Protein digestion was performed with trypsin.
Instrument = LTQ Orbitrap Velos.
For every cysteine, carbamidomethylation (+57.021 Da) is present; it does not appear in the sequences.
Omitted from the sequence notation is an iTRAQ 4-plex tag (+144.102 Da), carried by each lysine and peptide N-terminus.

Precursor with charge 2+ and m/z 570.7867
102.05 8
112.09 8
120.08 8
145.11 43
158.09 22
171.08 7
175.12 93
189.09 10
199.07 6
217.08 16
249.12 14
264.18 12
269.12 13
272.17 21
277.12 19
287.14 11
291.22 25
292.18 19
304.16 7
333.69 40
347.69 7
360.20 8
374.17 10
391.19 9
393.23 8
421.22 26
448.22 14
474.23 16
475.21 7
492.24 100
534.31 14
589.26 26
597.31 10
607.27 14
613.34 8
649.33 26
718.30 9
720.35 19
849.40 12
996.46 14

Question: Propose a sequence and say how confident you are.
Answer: FELDTSER (firm)

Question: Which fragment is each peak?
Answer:
492.24 y4
175.12 y1
145.11 cleaved tag
589.26 y5-H2O
649.33 b4
421.22 b2
158.09 y1-NH3
720.35 y6
292.18 b1
474.23 y4-H2O
217.08 internal DT
534.31 b3
607.27 y5
849.40 y7
264.18 a1
287.14 y2-NH3
189.09 internal TS
374.17 y3-NH3
391.19 y3
393.23 a2
102.05 immonium E
112.09 immonium R-NH3
120.08 immonium F
171.08 internal TS-H2O
475.21 y4-NH3
304.16 y2
199.07 internal DT-H2O

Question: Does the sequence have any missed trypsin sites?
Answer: Zero missed sites.

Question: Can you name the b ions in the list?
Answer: b1, b2, b3 and b4.